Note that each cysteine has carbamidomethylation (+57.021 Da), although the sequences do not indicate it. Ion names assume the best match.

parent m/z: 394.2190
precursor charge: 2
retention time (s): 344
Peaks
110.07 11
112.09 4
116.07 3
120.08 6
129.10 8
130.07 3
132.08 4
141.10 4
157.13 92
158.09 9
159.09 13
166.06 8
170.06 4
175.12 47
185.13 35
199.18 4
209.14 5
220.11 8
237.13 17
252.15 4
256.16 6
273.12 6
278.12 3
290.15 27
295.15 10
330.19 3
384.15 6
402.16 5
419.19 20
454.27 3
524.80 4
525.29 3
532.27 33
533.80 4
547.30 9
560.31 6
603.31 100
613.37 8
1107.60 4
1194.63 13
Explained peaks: y1 +R 175.12, y2 +D 290.15, y3 +E 419.19, y4 +I 532.27, y5 +A 603.31, b2 +AL 185.13, b3 +A 256.16, y1-NH3 158.09, y2-NH3 273.12, y3-NH3 402.16, a2 157.13, imm(R-NH3) 112.09
Peptide: ALAIEDR
Probability: 75%
Other candidates: LAALEDR 20%
More than one sequence is compatible with the scan.

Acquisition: For digestion, trypsin was used. The instrument was Orbitrap Fusion Lumos.